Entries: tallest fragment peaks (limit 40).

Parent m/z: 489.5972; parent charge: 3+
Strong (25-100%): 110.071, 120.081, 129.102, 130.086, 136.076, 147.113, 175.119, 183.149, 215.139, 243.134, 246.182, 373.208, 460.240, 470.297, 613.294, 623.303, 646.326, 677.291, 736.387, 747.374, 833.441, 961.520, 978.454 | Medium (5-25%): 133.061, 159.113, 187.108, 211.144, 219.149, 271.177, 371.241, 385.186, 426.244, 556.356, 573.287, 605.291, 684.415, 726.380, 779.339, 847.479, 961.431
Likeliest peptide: YTQINYQGKPVR (confidence 90%)
Calculated monoisotopic mass: 1465.7678 Da; Precursor error: +1.4 ppm; Bonds covered: 6 of 11; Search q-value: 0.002; Neutral mass: 1465.770 Da; Peptide ends: one end was not made by the enzyme
Fragment ions: 136.076 [imm(Y)], 175.119 [y1+], 961.520 [y8+], 556.356 [y5+], 371.241 [y3+], 684.415 [y6+], 847.479 [y7+]

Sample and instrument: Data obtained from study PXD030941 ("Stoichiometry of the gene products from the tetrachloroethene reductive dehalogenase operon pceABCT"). The peptides come from proteins digested with trypsin. Spectrometer: Orbitrap Exploris 480.